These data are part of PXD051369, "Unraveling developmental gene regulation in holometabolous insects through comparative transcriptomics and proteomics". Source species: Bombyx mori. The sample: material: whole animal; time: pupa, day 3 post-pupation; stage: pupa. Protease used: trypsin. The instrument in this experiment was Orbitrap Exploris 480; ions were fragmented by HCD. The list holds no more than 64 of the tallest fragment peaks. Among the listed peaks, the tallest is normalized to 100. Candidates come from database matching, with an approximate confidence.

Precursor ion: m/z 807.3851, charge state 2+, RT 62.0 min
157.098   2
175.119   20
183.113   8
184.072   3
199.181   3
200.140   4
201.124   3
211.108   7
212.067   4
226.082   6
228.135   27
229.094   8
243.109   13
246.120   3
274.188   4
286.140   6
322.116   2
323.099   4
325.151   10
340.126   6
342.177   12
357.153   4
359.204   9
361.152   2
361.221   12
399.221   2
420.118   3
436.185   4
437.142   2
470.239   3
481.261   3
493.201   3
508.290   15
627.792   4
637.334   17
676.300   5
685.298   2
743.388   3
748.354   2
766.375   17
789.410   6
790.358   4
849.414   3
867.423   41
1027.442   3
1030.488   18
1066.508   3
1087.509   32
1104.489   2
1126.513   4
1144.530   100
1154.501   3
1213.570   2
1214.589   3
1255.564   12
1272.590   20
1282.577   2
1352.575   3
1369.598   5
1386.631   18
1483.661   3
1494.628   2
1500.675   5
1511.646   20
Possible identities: {"INNQGGYTEEFSVR": "very high"}
Modified residues: none; Mass error: +4.6 ppm; Explained intensity: 75%; Bonds covered: 13 of 13; Order not fixed by the main ion series: none
Annotation: 175.119 y1 | 200.140 a2 | 211.108 b2-NH3 | 228.135 b2 | 229.094 internal NN | 243.109 internal NQ | 274.188 y2 | 325.151 b3-NH3 | 342.177 b3 | 357.153 internal NNQ | 361.221 y3 | 470.239 b4 | 508.290 y4 | 627.792 y11-H2O²⁺ | 637.334 y5 | 766.375 y6 | 849.414 y7-H2O | 867.423 y7 | 1030.488 y8 | 1087.509 y9 | 1126.513 y10-H2O | 1144.530 y10 | 1255.564 y11-NH3 | 1272.590 y11 | 1369.598 y12-NH3 | 1386.631 y12 | 1483.661 y13-NH3 | 1500.675 y13